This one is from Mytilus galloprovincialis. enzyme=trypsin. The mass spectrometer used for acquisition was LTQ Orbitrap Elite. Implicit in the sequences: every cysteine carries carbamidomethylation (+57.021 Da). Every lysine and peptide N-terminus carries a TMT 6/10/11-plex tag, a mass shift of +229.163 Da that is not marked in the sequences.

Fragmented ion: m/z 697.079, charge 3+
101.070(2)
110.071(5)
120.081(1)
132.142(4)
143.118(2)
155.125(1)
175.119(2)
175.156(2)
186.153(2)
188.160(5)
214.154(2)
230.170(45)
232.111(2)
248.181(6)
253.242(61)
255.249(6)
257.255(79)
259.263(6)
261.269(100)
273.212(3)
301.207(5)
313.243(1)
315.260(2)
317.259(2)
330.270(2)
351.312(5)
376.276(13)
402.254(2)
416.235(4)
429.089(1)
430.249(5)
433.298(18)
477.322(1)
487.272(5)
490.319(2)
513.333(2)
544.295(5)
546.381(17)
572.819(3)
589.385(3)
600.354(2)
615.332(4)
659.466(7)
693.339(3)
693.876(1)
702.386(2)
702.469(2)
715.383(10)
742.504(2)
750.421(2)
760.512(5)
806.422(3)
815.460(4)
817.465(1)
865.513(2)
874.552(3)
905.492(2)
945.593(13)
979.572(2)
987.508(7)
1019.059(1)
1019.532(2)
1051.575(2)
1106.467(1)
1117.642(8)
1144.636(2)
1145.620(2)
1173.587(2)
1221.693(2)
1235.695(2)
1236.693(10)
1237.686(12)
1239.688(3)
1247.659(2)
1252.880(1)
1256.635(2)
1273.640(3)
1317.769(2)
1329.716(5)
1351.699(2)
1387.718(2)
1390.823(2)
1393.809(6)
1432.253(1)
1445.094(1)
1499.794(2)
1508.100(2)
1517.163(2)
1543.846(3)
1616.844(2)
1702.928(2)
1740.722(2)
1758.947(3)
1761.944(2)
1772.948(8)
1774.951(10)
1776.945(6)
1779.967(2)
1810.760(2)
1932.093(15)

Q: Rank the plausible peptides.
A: AENAKGDANTILGK (very high)

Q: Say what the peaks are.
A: intact tag = 230.170; a1 = 273.212; b1 = 301.207; y1 = 376.276; a2 = 402.254; b2 = 430.249; y2 = 433.298; b3 = 544.295; y3 = 546.381; b7(2+) = 572.819; b4 = 615.332; y4 = 659.466; y5-H2O = 742.504; y5 = 760.512; y6 = 874.552; y7 = 945.593; y9 = 1117.642; b7 = 1144.636; b9 = 1329.716; b11 = 1543.846

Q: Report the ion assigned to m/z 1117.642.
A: Assignment for m/z 1117.642: y9, i.e. the last 9 residues (GDANTILGK), charge 1+.

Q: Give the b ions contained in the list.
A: b1, b2, b3, b4, b7, b9 and b11.

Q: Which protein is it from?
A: Laminin, beta 1 (MGAL_10B068290, A0A8B6D042), residues 1553 to 1566.

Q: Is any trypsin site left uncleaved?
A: 1 missed, following K5.